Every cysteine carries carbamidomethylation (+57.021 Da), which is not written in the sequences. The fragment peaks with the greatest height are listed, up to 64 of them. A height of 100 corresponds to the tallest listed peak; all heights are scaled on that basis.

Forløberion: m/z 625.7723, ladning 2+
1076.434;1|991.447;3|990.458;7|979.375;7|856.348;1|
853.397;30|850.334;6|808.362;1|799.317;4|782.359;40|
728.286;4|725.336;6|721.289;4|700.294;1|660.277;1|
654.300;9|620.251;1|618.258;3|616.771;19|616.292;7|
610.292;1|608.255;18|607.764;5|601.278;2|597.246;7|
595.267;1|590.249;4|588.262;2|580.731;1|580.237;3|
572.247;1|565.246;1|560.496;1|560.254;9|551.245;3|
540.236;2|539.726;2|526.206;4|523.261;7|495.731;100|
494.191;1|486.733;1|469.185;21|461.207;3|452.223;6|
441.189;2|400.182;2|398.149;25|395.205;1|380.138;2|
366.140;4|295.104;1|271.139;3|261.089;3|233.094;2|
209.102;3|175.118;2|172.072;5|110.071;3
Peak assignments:
- 110.071: imm. H
- 175.118: y1
- 209.102: HA internal
- 233.094: a2
- 261.089: b2
- 380.138: b3-H2O
- 395.205: y3
- 398.149: b3
- 441.189: a4
- 452.223: y4
- 469.185: b4
- 495.731: y10²⁺
- 523.261: y5
- 526.206: b5
- 551.245: y11-H2O²⁺
- 560.254: y11²⁺
- 597.246: b6
- 616.771: p-H2O²⁺
- 654.300: y6
- 700.294: a7
- 725.336: y7
- 728.286: b7
- 782.359: y8
- 799.317: b8
- 853.397: y9
- 856.348: b9
- 990.458: y10
- 1076.434: b11
Peptide: MEHAGAMAGGYR
Posterior probability: 0.99
Close rivals: none in contention
PTMs: none
Formula: C51H79N17O16S2
Mass error: -2.5 ppm
Share of listed intensity explained: 77%
Precursor neutral mass: 1249.530 Da

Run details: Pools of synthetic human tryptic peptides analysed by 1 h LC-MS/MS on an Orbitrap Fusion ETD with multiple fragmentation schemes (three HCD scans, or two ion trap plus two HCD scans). The sample: run type: standard. Precursors were fragmented using HCD. Material: synthetic peptides.